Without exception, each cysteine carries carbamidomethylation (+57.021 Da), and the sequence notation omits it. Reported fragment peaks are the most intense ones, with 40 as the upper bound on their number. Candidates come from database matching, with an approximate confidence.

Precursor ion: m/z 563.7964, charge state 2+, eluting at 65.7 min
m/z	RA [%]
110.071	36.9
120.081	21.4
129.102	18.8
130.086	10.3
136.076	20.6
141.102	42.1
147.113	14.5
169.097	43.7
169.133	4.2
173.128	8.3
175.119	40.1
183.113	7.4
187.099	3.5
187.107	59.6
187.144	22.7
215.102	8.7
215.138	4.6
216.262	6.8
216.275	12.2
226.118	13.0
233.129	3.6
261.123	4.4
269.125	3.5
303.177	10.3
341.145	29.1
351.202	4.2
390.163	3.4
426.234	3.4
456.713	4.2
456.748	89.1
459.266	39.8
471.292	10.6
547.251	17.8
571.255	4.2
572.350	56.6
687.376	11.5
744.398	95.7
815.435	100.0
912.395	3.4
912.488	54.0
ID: DVPAGDIGVGAR [high]
Modifications: none
Molecular formula: C47H79N15O17
Precursor error: +0.4 ppm
Matched intensity: 73%
Backbone bonds with an ion: 8 of 11
Residues whose order the peaks leave open: D1-V2, G8-V9, G10-A11
Ions assigned: 141.102 (int. PA-CO); 169.097 (int. PA); 175.119 (y1+); 187.107 (a2+); 215.102 (b2+); 226.118 (int. PAG); 303.177 (y3+); 341.145 (int. PAGD); 456.748 (y10++); 459.266 (y5+); 572.350 (y6+); 687.376 (y7+); 744.398 (y8+); 815.435 (y9+); 912.488 (y10+)

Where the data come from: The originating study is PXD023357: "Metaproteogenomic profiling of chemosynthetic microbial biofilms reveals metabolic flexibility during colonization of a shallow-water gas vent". Conditions of this sample: organism: microbial mat metagenome (Epsilon- and Gammaproteobacteria); material: filamentous microbial biofilm; setting: shallow-water marine gas vent, about 3 m depth; extract: total protein, Laemmli buffer and urea, in-gel trypsin digest; method: label-free nanoLC-MS/MS, C18, Q Exactive HF, data-dependent acquisition. The proteins were cleaved with trypsin.